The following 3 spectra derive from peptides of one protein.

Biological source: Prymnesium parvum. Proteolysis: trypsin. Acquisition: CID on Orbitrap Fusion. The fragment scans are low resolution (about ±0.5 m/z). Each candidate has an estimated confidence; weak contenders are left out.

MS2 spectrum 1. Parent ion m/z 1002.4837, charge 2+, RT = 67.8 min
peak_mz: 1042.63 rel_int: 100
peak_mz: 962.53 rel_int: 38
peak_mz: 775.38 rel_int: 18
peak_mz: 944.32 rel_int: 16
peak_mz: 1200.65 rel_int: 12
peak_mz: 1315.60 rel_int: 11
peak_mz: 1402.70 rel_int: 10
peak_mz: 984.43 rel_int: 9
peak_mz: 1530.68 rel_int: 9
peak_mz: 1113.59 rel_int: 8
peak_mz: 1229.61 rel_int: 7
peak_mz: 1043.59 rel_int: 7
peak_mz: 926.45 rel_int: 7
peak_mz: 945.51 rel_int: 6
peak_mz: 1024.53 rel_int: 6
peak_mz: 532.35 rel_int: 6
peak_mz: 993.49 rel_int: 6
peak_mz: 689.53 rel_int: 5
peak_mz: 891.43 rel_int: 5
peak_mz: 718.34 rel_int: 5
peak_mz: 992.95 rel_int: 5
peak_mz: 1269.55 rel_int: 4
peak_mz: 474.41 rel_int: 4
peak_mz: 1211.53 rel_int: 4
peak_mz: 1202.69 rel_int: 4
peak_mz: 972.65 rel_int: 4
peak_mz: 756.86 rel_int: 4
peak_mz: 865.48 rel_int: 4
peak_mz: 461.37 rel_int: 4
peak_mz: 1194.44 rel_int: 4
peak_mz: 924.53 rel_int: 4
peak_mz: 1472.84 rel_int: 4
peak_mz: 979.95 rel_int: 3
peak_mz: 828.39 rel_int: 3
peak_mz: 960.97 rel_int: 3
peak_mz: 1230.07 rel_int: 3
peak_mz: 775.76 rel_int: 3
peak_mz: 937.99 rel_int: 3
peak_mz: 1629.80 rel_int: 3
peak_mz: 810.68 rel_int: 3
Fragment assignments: y4+ = 461.37; b5+ = 474.41; y5+ = 532.35; y7+ = 718.34; y16-H2O++ = 756.86; y8+ = 775.38; b9+ = 891.43; y19++ = 924.53; b10-H2O+ = 944.32; b10+ = 962.53; precursor-H2O++ = 993.49; y11-H2O+ = 1024.53; y11+ = 1042.63; y11+ 13C = 1043.59; y12+ = 1113.59; y13+ = 1200.65; b13-H2O+ = 1211.53; b13+ = 1229.61; b14-NH3+ = 1269.55; y14+ = 1315.60; y15+ = 1402.70; b16+ = 1472.84; y16+ = 1530.68; y17+ = 1629.80
Assignment: GVSMVQSDSAPGLGGEASQVK, high

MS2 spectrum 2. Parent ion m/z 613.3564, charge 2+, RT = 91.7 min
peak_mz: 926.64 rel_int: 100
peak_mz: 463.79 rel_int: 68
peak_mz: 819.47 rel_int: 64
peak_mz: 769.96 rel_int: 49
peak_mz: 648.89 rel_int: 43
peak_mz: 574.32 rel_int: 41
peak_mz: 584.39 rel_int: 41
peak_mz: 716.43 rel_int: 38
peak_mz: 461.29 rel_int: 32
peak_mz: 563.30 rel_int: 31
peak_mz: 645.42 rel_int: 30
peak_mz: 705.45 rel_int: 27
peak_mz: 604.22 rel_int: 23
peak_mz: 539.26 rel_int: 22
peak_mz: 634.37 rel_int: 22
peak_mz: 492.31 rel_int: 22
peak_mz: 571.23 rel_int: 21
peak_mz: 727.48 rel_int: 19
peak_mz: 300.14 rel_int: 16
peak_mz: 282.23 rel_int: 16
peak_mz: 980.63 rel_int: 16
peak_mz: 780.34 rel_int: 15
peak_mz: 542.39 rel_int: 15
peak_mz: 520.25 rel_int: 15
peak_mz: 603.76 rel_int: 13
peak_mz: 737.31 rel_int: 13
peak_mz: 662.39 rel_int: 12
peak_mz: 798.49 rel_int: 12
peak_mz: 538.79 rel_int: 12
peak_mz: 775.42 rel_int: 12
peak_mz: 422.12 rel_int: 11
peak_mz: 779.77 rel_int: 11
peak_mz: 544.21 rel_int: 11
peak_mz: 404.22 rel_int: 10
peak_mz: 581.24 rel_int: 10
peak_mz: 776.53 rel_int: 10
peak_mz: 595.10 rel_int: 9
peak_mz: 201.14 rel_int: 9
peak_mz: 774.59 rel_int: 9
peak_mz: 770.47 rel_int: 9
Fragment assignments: b3-H2O+ = 282.23; b3+ = 300.14; y4+ = 404.22; y5+ = 461.29; y10++ = 463.79; b5-H2O+ = 492.31; y11++ = 520.25; b6-H2O+ = 563.30; y6+ = 574.32; b6+ = 581.24; precursor-H2O++ = 604.22; b7-H2O+ = 634.37; y7+ = 645.42; y8+ = 716.43; y10+ = 926.64
Assignment: EGLPLAALGAVSK, high

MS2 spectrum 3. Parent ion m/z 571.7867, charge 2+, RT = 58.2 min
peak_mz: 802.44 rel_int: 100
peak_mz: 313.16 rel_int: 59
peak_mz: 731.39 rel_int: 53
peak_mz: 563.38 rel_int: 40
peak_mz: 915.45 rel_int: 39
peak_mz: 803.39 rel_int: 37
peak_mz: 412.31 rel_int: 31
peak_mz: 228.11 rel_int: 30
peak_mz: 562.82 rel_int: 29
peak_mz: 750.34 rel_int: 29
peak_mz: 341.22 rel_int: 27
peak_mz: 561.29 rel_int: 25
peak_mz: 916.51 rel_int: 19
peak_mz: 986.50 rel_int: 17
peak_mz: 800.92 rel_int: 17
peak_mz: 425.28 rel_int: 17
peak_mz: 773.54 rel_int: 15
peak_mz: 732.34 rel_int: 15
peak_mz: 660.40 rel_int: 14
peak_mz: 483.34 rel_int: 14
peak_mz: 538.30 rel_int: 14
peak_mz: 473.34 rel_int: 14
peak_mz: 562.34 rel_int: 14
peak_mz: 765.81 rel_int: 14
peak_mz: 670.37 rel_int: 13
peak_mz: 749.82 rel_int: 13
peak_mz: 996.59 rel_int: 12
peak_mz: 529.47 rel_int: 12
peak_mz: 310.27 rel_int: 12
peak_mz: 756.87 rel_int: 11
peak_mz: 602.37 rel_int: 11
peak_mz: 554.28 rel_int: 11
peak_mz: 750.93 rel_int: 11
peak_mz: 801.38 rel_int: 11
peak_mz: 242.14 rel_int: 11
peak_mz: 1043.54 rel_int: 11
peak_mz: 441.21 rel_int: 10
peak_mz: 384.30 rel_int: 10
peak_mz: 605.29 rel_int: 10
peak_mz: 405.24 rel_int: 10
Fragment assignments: b3+ = 228.11; y2+ = 310.27; a4+ = 313.16; b4+ = 341.22; a5+ = 384.30; b5+ = 412.31; y3+ = 473.34; precursor-H2O++ = 562.82; y4+ = 602.37; b7+ = 670.37; y5+ = 731.39; y5+ 13C = 732.34; y6+ = 802.44; y6+ 13C = 803.39; y7+ = 915.45; y7+ 13C = 916.51; y8+ = 986.50; b9+ = 996.59; y9+ = 1043.54
Assignment: VGALAEEYYK, high

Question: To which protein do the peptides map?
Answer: SecA DEAD-like N-terminal domain-containing protein (AB1Y20_003044, A0AB34J9Q0).